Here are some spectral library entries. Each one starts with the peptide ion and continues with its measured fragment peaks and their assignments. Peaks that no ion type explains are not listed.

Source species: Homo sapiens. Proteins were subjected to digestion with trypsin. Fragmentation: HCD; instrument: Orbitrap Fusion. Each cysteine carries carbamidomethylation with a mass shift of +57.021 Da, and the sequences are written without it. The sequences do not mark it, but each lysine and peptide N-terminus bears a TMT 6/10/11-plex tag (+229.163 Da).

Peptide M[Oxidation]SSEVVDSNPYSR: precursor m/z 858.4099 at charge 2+
175.119|2 = y1
230.170|4 = whole tag
377.206|1 = b1
505.241|3 = y4-NH3
522.267|2 = y4
616.314|3 = b4-CH4SO
680.313|1 = b4
715.384|3 = b5-CH4SO
723.343|15 = y6
779.383|1 = b5
814.453|2 = b6-CH4SO
826.411|100 = precursor-CH4SO 2+
838.368|2 = y7
849.405|2 = precursor-H2O 2+
929.478|10 = b7-CH4SO
937.437|2 = y8
993.478|2 = b7
1016.508|1 = b8-CH4SO
1036.507|2 = y9
1130.553|4 = b9-CH4SO
1165.552|1 = y10
1194.551|1 = b9
1252.581|4 = y11
1339.613|5 = y12
Match probability: 99%

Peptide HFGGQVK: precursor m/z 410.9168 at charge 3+
110.071|17 = H immonium
115.050|4 = int GG
120.081|57 = F immonium
205.097|3 = int FG
230.170|47 = whole tag
257.653|6 = b2 2+
286.163|19 = b3 2+
314.674|10 = b4 2+
339.234|12 = a1
367.229|75 = b1
376.276|100 = y1
378.702|6 = b5 2+
475.344|43 = y2
514.298|10 = b2
571.319|9 = b3
586.377|11 = y3-NH3
600.345|4 = a4
628.342|22 = b4
643.399|8 = y4-NH3
660.425|7 = y4
700.420|9 = y5-NH3
717.448|4 = y5
728.406|4 = a5
756.403|10 = b5
Match probability: 99%

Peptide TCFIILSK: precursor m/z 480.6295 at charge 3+
120.081|44 = F immonium
230.170|23 = whole tag
331.218|3 = b1
376.275|59 = y1
445.298|3 = y2-H2O
463.249|3 = a2
463.308|100 = y2
491.248|49 = b2
558.381|5 = y3-H2O
576.392|68 = y3
610.323|20 = a3
638.317|82 = b3
689.477|32 = y4
723.406|15 = a4
751.401|68 = b4
836.493|3 = a5
864.485|22 = b5
Match probability: 99%

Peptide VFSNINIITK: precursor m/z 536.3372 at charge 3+
120.081|10 = F immonium
200.139|8 = int NI-CO
228.134|8 = int NI
230.170|18 = whole tag
329.238|9 = b1
376.276|41 = y1
476.308|11 = b2
477.323|100 = y2
545.329|4 = b3-H2O
563.339|11 = b3
590.408|67 = y3
649.390|6 = a4
659.373|5 = b4-H2O
677.382|84 = b4
703.494|13 = y4
762.472|5 = a5
790.467|31 = b5
817.537|10 = y5
904.510|56 = b6
1017.593|10 = b7
Match probability: 99%

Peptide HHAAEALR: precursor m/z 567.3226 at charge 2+
110.071|85 = H immonium
175.119|92 = y1
230.170|98 = whole tag
339.234|20 = a1
359.240|25 = y3
367.229|60 = b1
388.206|28 = b5 2+
423.724|53 = b6 2+
480.264|20 = b7 2+
504.287|20 = b2
558.807|50 = precursor-NH3 2+
575.323|24 = b3
630.357|39 = y6
767.417|100 = y7
775.403|25 = b5
846.442|29 = b6
959.515|24 = b7
Match probability: 99%

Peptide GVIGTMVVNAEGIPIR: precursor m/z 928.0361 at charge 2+
175.119|33 = y1
183.149|11 = int IP-CO
211.145|9 = int IP
230.170|66 = whole tag
259.197|6 = a1
287.191|40 = b1
358.265|50 = a2
368.229|45 = y3-NH3
385.255|39 = y3
386.260|95 = b2
471.349|15 = a3
498.340|6 = y4
499.344|52 = b3
555.361|60 = y5
629.419|8 = a5
657.414|31 = b5
755.441|8 = y7
760.460|6 = a6
788.455|49 = b6
869.484|19 = y8
887.524|48 = b7
919.035|23 = precursor-H2O 2+
919.532|40 = precursor-NH3 2+
968.552|28 = y9
986.592|33 = b8
1067.623|26 = y10
1100.634|17 = b9
1171.669|13 = b10
1198.661|29 = y11
1299.707|28 = y12
1300.712|34 = b11
1356.729|100 = y13
1442.823|8 = a13
1469.815|71 = y14
1470.819|74 = b13
1568.884|15 = y15
1680.949|8 = b15
Match probability: 99%